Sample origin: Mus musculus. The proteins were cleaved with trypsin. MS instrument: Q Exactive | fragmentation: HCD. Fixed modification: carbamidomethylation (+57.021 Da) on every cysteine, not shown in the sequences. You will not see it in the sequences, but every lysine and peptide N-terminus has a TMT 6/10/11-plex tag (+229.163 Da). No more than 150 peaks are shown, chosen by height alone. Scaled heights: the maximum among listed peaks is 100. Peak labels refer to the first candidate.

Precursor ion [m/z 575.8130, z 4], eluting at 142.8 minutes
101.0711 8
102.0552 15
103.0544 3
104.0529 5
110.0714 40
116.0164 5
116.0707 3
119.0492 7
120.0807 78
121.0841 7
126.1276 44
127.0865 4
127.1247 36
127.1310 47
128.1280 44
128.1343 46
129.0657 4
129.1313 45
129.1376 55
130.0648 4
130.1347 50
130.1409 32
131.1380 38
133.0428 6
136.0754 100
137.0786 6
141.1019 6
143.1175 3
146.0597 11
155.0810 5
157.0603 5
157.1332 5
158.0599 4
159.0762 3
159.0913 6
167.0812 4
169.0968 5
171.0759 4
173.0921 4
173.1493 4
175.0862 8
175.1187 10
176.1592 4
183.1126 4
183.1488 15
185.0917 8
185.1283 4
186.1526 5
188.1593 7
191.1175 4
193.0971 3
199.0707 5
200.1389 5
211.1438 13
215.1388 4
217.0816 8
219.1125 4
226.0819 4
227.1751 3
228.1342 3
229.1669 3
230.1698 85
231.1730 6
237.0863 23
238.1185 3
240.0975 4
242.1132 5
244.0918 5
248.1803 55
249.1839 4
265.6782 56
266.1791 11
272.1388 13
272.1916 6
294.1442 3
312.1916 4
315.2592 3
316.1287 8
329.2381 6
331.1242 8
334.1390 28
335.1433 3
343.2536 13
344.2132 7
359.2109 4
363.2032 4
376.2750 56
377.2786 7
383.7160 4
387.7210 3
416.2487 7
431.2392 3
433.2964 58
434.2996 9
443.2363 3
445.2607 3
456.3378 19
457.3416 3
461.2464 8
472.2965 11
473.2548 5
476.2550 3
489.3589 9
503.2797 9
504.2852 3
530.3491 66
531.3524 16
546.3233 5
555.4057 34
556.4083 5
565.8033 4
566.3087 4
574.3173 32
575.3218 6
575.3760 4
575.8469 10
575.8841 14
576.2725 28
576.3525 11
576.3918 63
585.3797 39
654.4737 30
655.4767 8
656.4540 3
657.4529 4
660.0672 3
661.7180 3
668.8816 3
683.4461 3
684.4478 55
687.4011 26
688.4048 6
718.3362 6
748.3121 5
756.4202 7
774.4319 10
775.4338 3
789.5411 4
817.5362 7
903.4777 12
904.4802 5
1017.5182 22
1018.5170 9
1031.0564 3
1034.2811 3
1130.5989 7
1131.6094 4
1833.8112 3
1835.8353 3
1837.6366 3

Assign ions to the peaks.
376.2750 y1, 433.2964 y2, 530.3491 y3, 265.6782 y3^2, 416.2487 b1, 503.2797 b2, 687.4011 b4, 774.4319 b5, 903.4777 b6, 1017.5182 b7, 1130.5989 b8, 756.4202 b5-H2O, 546.3233 a3, 331.1242 int(SEN), 102.0552 E immonium, 120.0807 F immonium, 136.0754 Y immonium, 159.0913 W immonium, 230.1698 cleaved tag, 126.1276 reporter ion, 127.1247 reporter ion, 127.1310 reporter ion, 128.1280 reporter ion, 128.1343 reporter ion, 129.1313 reporter ion, 129.1376 reporter ion, 130.1347 reporter ion, 130.1409 reporter ion, 131.1380 reporter ion, 121.0841 F immonium isotope, 137.0786 Y immonium isotope, 231.1730 cleaved tag isotope, 266.1791 y3^2 isotope, 377.2786 y1 isotope, 434.2996 y2 isotope, 504.2852 b2 isotope, 531.3524 y3 isotope, 688.4048 b4 isotope, 775.4338 b5 isotope, 904.4802 b6 isotope, 1018.5170 b7 isotope, 1131.6094 b8 isotope

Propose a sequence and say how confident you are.
WSAISENLFATTGYPGK
Match confidence: 99%
Competing matches: none in contention